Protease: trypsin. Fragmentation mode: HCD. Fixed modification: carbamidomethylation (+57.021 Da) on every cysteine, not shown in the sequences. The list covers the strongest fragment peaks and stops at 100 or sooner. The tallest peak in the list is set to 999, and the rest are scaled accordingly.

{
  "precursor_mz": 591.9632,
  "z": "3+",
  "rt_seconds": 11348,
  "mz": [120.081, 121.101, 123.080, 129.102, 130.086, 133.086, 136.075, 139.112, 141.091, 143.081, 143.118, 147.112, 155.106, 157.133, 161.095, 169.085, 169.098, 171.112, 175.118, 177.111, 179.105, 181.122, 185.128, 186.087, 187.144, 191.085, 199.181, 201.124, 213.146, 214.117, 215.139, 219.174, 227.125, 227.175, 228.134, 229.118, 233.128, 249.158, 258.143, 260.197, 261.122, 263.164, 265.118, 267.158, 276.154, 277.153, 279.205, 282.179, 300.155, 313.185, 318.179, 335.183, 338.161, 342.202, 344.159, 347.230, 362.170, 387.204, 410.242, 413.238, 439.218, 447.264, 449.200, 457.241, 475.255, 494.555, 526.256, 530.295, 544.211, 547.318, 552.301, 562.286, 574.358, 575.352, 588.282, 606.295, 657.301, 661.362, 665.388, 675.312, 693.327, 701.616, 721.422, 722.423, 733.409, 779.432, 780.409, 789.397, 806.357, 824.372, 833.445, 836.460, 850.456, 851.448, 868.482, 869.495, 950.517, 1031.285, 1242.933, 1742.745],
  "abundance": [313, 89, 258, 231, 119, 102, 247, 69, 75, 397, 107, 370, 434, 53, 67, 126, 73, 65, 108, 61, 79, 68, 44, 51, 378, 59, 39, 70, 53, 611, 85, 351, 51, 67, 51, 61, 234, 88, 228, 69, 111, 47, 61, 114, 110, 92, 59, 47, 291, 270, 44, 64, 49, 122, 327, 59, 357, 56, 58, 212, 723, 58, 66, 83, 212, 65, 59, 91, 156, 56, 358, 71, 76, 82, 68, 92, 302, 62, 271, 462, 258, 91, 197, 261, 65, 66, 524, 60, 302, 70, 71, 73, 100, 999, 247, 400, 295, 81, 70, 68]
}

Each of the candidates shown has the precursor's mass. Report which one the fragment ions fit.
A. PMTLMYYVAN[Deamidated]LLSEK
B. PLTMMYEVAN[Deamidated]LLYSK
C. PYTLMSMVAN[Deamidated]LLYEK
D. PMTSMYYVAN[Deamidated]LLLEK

Option C: PYTLMSMVAN[Deamidated]LLYEK. A count of matched b and y ions gives 2 for A, 1 for B, 14 for C and 2 for D.

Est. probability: 0.99
Annotation: 129.102 is y1-H2O, 130.086 is y1-NH3, 136.075 is Imm-Y, 143.118 is int VA-CO, 147.112 is y1, 171.112 is int VA, 187.144 is int TL-CO, 199.181 is int LL-CO, 201.124 is int N[Deamidated]L-CO, 215.139 is int TL, 227.175 is int LL, 229.118 is int N[Deamidated]L, 233.128 is a2, 249.158 is int LY-CO, 258.143 is y2-H2O, 261.122 is b2, 265.118 is int YT, 276.154 is y2, 277.153 is int LY, 300.155 is int AN[Deamidated]L, 342.202 is int N[Deamidated]LL, 344.159 is b3-H2O, 362.170 is b3, 413.238 is int AN[Deamidated]LL, 439.218 is y3, 457.241 is b4-H2O, 475.255 is b4, 552.301 is y4, 588.282 is b5-H2O, 606.295 is b5, 665.388 is y5, 675.312 is b6-H2O, 693.327 is b6, 780.409 is y6, 806.357 is b7-H2O, 824.372 is b7, 833.445 is y7-H2O, 851.448 is y7, 950.517 is y8